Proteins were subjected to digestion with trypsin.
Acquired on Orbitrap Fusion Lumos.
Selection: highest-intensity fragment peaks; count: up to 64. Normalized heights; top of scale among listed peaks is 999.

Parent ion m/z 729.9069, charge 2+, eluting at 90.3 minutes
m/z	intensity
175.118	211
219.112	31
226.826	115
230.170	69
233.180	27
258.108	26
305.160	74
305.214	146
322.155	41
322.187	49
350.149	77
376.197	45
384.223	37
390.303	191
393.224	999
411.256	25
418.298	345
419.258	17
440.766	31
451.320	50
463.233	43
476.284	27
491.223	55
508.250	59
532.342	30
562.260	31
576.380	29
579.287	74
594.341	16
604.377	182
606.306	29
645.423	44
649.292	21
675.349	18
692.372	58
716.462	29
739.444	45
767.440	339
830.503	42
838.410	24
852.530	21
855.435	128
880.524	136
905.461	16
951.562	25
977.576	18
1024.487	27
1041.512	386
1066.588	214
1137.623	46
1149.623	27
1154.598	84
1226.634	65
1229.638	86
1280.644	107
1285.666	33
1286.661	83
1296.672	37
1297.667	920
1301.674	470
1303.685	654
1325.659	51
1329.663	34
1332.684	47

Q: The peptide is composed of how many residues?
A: The peptide is 9 residues long.

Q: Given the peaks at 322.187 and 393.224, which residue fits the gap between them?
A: Gap of 71.037 observed, consistent with residue mass 71.037 for alanine (A).

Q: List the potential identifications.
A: [TMTpro]-IWYIADAFR
P(correct): 0.99

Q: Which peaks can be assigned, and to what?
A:
y1: 175.118
internal AF: 219.112
internal ADA: 258.108
y2-NH3: 305.160
whole tag: 305.214
internal WY-CO: 322.155
y2: 322.187
internal WY: 350.149
y3-NH3: 376.197
a1: 390.303
y3: 393.224
b1: 418.298
internal WYI: 463.233
y4-NH3: 491.223
y4: 508.250
y5-NH3: 562.260
a2: 576.380
y5: 579.287
b2: 604.377
y6-NH3: 675.349
y6: 692.372
a3: 739.444
b3: 767.440
y7-NH3: 838.410
a4: 852.530
y7: 855.435
b4: 880.524
b5: 951.562
y8-NH3: 1024.487
y8: 1041.512
b6: 1066.588
b7: 1137.623

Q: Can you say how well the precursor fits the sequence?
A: Expected m/z 729.9069; deviation 0.0 ppm.

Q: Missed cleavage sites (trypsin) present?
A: No site was missed.